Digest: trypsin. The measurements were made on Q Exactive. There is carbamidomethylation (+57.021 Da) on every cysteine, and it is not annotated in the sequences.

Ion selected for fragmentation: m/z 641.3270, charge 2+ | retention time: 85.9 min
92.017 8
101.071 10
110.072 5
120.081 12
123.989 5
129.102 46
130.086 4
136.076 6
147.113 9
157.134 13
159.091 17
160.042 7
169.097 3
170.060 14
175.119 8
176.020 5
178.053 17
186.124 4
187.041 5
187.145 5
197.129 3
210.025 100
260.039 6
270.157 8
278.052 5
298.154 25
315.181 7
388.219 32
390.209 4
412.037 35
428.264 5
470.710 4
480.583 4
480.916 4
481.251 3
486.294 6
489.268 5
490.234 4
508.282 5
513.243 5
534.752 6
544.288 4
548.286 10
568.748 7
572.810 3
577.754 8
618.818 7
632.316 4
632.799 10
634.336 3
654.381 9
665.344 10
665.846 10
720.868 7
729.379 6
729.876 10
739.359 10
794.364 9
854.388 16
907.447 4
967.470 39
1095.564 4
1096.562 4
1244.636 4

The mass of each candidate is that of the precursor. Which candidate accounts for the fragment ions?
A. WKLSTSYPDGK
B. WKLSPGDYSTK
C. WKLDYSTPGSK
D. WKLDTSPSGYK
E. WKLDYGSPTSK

Answer: C
In terms of matched b and y ions, the counts are 7 for A, 7 for B, 10 for C, 8 for D and 8 for E.

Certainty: 99%
Ion assignments:
147.113,y1
388.219,y4
489.268,y5
739.359,y7
854.388,y8
967.470,y9
1095.564,y10
548.286,y10++
315.181,b2
428.264,b3
129.102,y1-H2O
130.086,y1-NH3
298.154,b2-NH3
632.316,p-H2O++
136.076,imm Y
159.091,imm W
1096.562,y10 isotope